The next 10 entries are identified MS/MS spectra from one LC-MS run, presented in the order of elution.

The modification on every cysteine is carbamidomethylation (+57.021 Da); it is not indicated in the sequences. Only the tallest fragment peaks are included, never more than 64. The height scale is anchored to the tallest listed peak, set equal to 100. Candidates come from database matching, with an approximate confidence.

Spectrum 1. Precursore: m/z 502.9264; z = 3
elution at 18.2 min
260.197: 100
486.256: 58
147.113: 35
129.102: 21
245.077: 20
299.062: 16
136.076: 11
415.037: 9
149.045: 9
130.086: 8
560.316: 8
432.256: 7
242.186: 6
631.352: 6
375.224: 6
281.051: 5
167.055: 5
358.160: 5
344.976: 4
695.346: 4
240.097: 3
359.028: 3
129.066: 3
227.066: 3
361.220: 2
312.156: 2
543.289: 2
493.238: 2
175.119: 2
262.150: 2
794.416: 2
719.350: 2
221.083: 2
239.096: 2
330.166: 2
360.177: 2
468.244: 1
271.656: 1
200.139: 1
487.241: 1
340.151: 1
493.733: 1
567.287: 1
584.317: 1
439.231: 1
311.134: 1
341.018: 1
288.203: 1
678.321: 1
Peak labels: y1 (175.119) | y2 (262.150) | y3 (361.220) | y4 (432.256) | y5 (560.316) | y6 (631.352) | y7 (794.416) | y5-NH3 (543.289) | y5-H2O++ (271.656) | b2-H2O (240.097) | b3-H2O (311.134) | b4-H2O (439.231) | b5-H2O (567.287) | b6-H2O (695.346) | immonium Y (136.076)
Best hit: EQAKQQYAQAVSR
Probability correct: 0.90

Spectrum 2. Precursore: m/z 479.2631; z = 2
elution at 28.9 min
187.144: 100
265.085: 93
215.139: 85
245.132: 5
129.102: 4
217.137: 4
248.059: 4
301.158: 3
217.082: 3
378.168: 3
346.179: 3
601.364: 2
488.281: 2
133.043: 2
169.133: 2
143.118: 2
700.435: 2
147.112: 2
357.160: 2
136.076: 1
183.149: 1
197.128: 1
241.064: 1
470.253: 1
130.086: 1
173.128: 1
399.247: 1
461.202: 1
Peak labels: y1 (147.112) | y5 (488.281) | y6 (601.364) | y7 (700.435) | y8++ (399.247) | b3 (357.160) | y1-H2O (129.102) | y1-NH3 (130.086) | a1 (133.043) | prec-H2O++ (470.253)
Best hit: CPVLGNVAK
Probability correct: 0.90

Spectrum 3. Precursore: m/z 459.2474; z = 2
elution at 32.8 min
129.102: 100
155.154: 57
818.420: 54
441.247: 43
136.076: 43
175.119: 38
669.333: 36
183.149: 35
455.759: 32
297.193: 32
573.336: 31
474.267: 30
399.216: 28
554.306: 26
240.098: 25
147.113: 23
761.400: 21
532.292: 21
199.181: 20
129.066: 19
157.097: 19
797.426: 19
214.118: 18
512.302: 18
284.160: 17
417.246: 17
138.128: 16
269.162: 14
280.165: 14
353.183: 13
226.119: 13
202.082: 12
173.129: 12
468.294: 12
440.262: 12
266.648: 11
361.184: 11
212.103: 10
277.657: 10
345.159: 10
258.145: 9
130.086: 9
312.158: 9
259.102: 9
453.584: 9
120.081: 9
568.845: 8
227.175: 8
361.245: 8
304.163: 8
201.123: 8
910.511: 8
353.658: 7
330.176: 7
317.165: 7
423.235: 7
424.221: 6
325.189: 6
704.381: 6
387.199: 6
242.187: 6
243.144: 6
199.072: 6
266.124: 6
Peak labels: y1 (175.119) | y3 (361.184) | y4 (474.267) | y5 (573.336) | y6 (704.381) | y7 (761.400) | y8 (818.420) | b2 (157.097) | b3 (214.118) | b4 (345.159) | a2 (129.102) | a4 (317.165)
Best hit: VGGMVIADR
Probability correct: 0.99

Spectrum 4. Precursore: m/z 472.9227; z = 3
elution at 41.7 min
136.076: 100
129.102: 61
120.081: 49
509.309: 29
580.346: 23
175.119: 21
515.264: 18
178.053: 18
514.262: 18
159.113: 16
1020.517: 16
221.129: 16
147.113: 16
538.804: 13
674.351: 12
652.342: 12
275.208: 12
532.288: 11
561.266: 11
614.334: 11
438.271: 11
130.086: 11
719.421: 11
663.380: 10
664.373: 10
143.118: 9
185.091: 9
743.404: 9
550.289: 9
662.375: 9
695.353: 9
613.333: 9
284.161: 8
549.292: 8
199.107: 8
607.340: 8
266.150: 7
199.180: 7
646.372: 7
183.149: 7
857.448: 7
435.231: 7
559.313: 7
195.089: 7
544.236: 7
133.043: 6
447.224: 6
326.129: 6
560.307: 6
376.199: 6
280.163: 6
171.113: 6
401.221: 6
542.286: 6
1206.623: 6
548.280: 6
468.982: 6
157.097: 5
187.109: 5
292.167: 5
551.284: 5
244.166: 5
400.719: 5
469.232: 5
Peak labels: y1 (147.113) | y2 (275.208) | y3 (438.271) | y4 (509.309) | y5 (580.346) | y6 (743.404) | y7 (857.448) | y8 (1020.517) | y10 (1206.623) | y11++ (652.342) | y11+++ (435.231) | b5 (560.307) | b6 (674.351) | y1-H2O (129.102) | y1-NH3 (130.086) | b3-H2O (280.163) | a2 (183.149) | internal PSV-H2O (266.150) | internal PSV (284.161) | internal PSVY (447.224) | internal PSVYN (561.266) | immonium Y (136.076)
Best hit: LPSVYNYAAYKK
Probability correct: 0.99

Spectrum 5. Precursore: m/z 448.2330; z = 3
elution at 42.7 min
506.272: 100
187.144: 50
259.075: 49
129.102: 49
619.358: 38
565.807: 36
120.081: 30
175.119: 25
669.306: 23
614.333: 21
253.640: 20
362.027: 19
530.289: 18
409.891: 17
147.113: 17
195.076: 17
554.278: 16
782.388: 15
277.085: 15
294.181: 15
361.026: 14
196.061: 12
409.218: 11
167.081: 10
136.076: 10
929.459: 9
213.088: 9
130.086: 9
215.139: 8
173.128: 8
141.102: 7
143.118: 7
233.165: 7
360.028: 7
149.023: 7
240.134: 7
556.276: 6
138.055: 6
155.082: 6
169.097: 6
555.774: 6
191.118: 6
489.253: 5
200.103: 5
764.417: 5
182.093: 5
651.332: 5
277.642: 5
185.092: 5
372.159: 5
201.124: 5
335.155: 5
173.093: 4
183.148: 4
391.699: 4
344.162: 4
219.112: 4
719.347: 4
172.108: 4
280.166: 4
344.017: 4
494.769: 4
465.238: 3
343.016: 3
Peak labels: y1 (175.119) | y5 (554.278) | y5++ (277.642) | y6 (669.306) | y6++ (335.155) | y7 (782.388) | y7++ (391.699) | y8 (929.459) | y8++ (465.238) | b2 (215.139) | y10-H2O++ (555.774) | a2 (187.144) | immonium F (120.081) | y10-H2O++ iso1 (556.276)
Best hit: TLQAFLDGGQHR
Probability correct: 0.99

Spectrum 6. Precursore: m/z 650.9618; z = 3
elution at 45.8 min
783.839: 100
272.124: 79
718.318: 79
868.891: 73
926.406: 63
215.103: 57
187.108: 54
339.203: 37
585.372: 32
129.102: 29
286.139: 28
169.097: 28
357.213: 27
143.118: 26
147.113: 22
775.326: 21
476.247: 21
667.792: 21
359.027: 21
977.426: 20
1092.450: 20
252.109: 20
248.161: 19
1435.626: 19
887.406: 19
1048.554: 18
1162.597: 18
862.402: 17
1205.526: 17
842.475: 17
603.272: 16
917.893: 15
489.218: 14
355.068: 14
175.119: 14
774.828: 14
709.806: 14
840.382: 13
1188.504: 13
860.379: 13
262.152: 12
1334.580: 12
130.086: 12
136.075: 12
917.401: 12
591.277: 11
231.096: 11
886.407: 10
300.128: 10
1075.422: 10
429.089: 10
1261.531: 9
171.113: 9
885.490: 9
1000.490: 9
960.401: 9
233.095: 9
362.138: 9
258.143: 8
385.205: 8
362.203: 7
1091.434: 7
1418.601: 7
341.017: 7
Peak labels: y1 (147.113) | y2 (248.161) | y3 (362.203) | y4 (476.247) | y5 (591.277) | y7 (862.402) | y8 (977.426) | y8++ (489.218) | y9 (1092.450) | y10 (1205.526) | y10++ (603.272) | y11 (1334.580) | y11++ (667.792) | y12 (1435.626) | y12++ (718.318) | y13++ (783.839) | y14++ (840.382) | y15++ (868.891) | y16++ (926.406) | b2 (215.103) | b3 (272.124) | b4 (385.205) | y1-H2O (129.102) | y1-NH3 (130.086) | y8-NH3 (960.401) | y9-NH3 (1075.422) | y10-NH3 (1188.504) | y12-NH3 (1418.601) | y12-NH3++ (709.806) | y13-H2O++ (774.828) | y13-NH3++ (775.326) | y15-NH3++ (860.379) | y16-H2O++ (917.401) | y16-NH3++ (917.893) | a2 (187.108) | a4 (357.213) | internal GL-CO (143.118) | internal GL (171.113) | internal TE (231.096) | internal MT (233.095) | internal DGL (286.139) | internal MTE (362.138)
Best hit: VDGLMTEIDDRDDNNTK
Probability correct: 0.99

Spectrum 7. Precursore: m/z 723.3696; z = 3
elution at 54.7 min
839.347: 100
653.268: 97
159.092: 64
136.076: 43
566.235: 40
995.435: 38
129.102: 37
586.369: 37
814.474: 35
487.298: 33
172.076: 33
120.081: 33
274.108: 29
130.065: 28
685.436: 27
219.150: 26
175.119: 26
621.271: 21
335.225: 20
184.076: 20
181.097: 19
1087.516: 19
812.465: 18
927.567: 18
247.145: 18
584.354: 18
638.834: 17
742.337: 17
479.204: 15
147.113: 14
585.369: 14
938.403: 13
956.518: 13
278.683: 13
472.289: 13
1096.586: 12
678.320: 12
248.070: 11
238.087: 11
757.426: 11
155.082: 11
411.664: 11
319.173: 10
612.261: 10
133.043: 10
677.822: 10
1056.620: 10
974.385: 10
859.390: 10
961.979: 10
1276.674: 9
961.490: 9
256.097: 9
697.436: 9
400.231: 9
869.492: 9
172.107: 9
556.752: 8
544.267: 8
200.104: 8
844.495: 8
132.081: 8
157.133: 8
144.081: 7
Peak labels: y1 (175.119) | y5 (487.298) | y6 (586.369) | y7 (685.436) | y8 (814.474) | y9 (927.567) | y10 (1056.620) | y18++ (961.490) | b2 (247.145) | b10++ (556.752) | b11++ (621.271) | b12++ (677.822) | b13++ (742.337) | b18++ (961.979) | b11-H2O++ (612.261) | a2 (219.150) | immonium F (120.081) | b12++ iso1 (678.320)
Best hit: VFGTHMSHNTELEVVGLAAR
Probability correct: 0.90

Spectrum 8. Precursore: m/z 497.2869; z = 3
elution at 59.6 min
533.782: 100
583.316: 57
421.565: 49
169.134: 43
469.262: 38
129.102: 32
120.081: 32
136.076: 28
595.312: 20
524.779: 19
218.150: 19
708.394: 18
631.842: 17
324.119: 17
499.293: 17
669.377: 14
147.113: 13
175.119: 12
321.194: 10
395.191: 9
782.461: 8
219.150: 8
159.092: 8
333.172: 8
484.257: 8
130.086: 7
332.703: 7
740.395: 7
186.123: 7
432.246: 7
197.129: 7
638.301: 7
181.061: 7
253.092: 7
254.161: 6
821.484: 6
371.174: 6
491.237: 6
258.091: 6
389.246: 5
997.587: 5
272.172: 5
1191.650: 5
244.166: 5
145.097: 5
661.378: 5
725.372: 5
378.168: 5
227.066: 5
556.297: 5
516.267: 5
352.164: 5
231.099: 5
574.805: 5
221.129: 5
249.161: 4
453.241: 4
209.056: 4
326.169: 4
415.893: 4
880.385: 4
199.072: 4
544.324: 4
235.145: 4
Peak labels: y1 (147.113) | y2 (218.150) | y4 (432.246) | y5 (595.312) | y6 (708.394) | y7 (821.484) | y10 (1191.650) | b5 (556.297) | b6 (669.377) | b7 (782.461) | y1-H2O (129.102) | y1-NH3 (130.086) | immonium Y (136.076)
Best hit: IGKPCLLLYVDAK
Probability correct: 0.99

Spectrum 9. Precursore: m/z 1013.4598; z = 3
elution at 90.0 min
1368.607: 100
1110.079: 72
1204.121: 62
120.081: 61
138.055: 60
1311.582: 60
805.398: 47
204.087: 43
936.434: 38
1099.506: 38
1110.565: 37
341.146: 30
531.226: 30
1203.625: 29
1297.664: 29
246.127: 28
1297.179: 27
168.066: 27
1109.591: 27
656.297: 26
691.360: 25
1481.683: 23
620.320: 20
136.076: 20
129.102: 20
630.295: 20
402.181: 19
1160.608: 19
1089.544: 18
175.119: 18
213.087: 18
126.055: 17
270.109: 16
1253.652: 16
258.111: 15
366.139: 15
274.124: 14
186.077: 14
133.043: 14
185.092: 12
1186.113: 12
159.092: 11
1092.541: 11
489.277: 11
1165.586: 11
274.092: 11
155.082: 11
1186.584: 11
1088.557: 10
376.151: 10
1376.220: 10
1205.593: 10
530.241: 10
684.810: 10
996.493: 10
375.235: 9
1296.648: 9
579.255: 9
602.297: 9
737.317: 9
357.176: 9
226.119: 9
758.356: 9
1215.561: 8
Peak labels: y1 (175.119) | y3 (375.235) | y4 (489.277) | y5 (620.320) | y6 (691.360) | y7 (805.398) | y8 (936.434) | y9 (1099.506) | y11 (1311.582) | y11++ (656.297) | y12 (1368.607) | y12++ (684.810) | y13 (1481.683) | b2 (274.124) | b3 (402.181) | b4 (531.226) | b5 (630.295) | b7 (758.356) | y5-H2O (602.297) | a1 (133.043) | a2 (246.127) | internal GP (155.082) | internal PD-CO (185.092) | internal PD (213.087) | internal QE (258.111) | internal GPD (270.109) | internal QEV (357.176) | internal PDY (376.151) | immonium F (120.081) | immonium Y (136.076)
Best hit: CLQEVGAETSFSTFLGPDYMNAMNSLR
Probability correct: 0.99

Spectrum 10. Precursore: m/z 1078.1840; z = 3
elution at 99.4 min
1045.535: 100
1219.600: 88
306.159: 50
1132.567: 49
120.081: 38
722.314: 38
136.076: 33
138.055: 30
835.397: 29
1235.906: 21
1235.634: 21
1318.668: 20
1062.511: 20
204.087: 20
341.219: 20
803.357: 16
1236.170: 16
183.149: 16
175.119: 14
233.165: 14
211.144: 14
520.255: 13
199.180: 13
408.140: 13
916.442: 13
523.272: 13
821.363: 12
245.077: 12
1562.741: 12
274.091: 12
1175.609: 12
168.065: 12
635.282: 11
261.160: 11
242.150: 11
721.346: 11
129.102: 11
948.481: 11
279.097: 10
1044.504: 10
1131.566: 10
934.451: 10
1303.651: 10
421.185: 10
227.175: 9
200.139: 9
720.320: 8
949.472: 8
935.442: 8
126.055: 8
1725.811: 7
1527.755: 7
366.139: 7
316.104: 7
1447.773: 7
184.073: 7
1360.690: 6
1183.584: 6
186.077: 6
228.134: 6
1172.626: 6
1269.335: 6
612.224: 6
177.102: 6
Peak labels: y1 (175.119) | y2 (306.159) | y3 (421.185) | y4 (520.255) | y5 (635.282) | y6 (722.314) | y7 (835.397) | y8 (948.481) | y9 (1045.535) | y9++ (523.272) | y10 (1132.567) | y11 (1219.600) | y12 (1318.668) | y14 (1562.741) | y15 (1725.811) | b2 (261.160) | b7 (720.320) | b8 (821.363) | b9 (934.451) | b10 (1062.511) | b12 (1303.651) | b8-H2O (803.357) | b9-H2O (916.442) | b10-H2O (1044.504) | a2 (233.165) | internal PL-CO (183.149) | internal LL-CO (199.180) | internal PL (211.144) | internal LL (227.175) | internal LQ (242.150) | internal DE (245.077) | internal YD (279.097) | internal YDE (408.140) | immonium F (120.081) | immonium Y (136.076)
Best hit: IFEGSDATLQLQGFYDEVSSPLLSDVDMR
Probability correct: 0.99

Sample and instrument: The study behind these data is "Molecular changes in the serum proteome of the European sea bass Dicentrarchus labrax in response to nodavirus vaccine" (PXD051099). Species of origin: Dicentrarchus labrax. The study characterises the serum proteome of European sea bass by shotgun proteomics and compares serum from fish vaccinated against red-spotted grouper nervous necrosis nodavirus (RGNNV) with serum from unvaccinated fish. Proteolysis: trypsin. Spectra from Orbitrap Exploris 480.